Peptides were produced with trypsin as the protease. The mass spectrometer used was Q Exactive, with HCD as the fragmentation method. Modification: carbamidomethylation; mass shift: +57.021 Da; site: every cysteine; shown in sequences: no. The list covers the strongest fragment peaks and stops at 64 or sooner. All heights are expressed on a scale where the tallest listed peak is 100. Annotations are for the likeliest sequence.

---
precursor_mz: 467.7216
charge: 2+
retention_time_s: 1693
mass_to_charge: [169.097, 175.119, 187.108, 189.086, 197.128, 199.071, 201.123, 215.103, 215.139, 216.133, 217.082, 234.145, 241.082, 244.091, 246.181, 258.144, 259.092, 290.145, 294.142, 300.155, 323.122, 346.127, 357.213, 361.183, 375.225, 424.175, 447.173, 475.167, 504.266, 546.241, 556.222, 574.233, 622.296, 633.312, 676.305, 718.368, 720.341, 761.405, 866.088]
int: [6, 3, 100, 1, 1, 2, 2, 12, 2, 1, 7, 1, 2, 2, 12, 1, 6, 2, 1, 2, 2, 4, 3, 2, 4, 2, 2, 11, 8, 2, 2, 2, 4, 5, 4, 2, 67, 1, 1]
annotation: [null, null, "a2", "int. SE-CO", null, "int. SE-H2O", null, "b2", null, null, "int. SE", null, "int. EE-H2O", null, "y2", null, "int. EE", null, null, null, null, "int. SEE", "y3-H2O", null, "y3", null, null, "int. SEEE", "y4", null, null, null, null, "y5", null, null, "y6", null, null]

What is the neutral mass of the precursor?
The expression (m/z − 1.00728) × 2 evaluates to 933.429 Da.

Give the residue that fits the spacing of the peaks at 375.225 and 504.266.
Gap: 129.041 | Match: glutamate (E) | Residue mass: 129.043

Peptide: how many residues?
It contains 8 residues.

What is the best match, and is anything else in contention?
DVSEEEVK
Estimated confidence: near certain, 99%